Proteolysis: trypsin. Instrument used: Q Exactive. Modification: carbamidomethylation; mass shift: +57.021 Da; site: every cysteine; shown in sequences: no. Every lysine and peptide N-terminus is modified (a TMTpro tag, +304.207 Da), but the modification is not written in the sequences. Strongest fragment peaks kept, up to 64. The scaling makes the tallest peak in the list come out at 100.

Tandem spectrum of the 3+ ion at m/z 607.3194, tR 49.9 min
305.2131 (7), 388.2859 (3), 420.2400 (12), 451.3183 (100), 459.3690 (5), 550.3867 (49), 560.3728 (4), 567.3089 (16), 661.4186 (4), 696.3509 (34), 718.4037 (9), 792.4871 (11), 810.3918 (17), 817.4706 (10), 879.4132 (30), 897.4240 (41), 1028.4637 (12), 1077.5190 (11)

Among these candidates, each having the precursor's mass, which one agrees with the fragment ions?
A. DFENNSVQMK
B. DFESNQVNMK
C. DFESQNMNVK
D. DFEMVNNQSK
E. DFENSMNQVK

Answer E: DFENSMNQVK. b and y ion matches: 5 for A, 5 for B, 5 for C, 4 for D and 9 for E.

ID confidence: confident, 99%
Fragment assignments: 451.32 (y(1)) | 550.39 (y(2)) | 792.49 (y(4)) | 420.24 (b(1)) | 567.31 (b(2)) | 696.35 (b(3)) | 810.39 (b(4)) | 897.42 (b(5)) | 1028.46 (b(6)) | 661.42 (y(3)-NH3) | 879.41 (b(5)-H2O) | 305.21 (tag ion)